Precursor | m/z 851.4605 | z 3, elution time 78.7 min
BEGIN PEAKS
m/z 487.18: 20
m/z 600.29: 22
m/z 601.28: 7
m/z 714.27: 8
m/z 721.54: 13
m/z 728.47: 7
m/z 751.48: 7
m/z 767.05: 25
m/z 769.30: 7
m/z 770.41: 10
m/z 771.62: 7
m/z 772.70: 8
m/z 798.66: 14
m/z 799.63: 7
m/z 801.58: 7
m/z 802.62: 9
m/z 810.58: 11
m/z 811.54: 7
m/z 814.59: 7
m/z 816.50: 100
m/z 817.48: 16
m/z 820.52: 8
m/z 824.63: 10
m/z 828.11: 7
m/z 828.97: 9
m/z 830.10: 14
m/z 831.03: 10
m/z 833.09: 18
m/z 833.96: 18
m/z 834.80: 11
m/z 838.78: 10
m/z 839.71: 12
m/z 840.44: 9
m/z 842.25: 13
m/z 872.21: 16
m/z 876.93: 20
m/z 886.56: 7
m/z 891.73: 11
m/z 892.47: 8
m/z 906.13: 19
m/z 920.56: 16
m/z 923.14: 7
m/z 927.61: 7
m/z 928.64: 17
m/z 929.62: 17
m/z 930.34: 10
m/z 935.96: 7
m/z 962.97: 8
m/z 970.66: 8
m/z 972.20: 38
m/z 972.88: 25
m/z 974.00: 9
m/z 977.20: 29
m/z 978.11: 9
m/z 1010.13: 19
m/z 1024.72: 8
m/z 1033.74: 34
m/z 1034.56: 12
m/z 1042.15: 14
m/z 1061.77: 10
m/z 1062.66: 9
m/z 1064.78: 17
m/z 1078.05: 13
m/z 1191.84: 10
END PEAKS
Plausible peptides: {"VADLAQVISLDRDEEQGILGAALR": "50%", "VADLAQVISLDRDEEQGILGAAIR": "50%"}
The I/L forms fit the peaks equally well.
Observed mass: 2551.360 Da
Ion assignments (first sequence):
BEGIN PEAKS
m/z 487.18: 20 = y5
m/z 600.29: 22 = y6
m/z 601.28: 7 = y6 iso1
m/z 714.27: 8 = y13++
m/z 721.54: 13 = ?
m/z 728.47: 7 = ?
m/z 751.48: 7 = ?
m/z 767.05: 25 = ?
m/z 769.30: 7 = ?
m/z 770.41: 10 = y8
m/z 771.62: 7 = ?
m/z 772.70: 8 = ?
m/z 798.66: 14 = ?
m/z 799.63: 7 = ?
m/z 801.58: 7 = ?
m/z 802.62: 9 = ?
m/z 810.58: 11 = b8
m/z 811.54: 7 = b8 iso1
m/z 814.59: 7 = ?
m/z 816.50: 100 = ?
m/z 817.48: 16 = ?
m/z 820.52: 8 = ?
m/z 824.63: 10 = ?
m/z 828.11: 7 = ?
m/z 828.97: 9 = ?
m/z 830.10: 14 = ?
m/z 831.03: 10 = ?
m/z 833.09: 18 = ?
m/z 833.96: 18 = ?
m/z 834.80: 11 = ?
m/z 838.78: 10 = ?
m/z 839.71: 12 = ?
m/z 840.44: 9 = ?
m/z 842.25: 13 = ?
m/z 872.21: 16 = y16++
m/z 876.93: 20 = ?
m/z 886.56: 7 = ?
m/z 891.73: 11 = b16++
m/z 892.47: 8 = ?
m/z 906.13: 19 = ?
m/z 920.56: 16 = b17++
m/z 923.14: 7 = ?
m/z 927.61: 7 = ?
m/z 928.64: 17 = y17++
m/z 929.62: 17 = ?
m/z 930.34: 10 = ?
m/z 935.96: 7 = ?
m/z 962.97: 8 = ?
m/z 970.66: 8 = ?
m/z 972.20: 38 = ?
m/z 972.88: 25 = ?
m/z 974.00: 9 = ?
m/z 977.20: 29 = b18++
m/z 978.11: 9 = ?
m/z 1010.13: 19 = ?
m/z 1024.72: 8 = ?
m/z 1033.74: 34 = b19++
m/z 1034.56: 12 = ?
m/z 1042.15: 14 = y19++
m/z 1061.77: 10 = ?
m/z 1062.66: 9 = ?
m/z 1064.78: 17 = ?
m/z 1078.05: 13 = ?
m/z 1191.84: 10 = y22++
END PEAKS

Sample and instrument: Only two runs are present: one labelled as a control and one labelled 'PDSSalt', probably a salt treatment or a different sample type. Protein cleavage by trypsin. Precursors were fragmented using CID. MS2 resolution: low (0.5 m/z tolerance).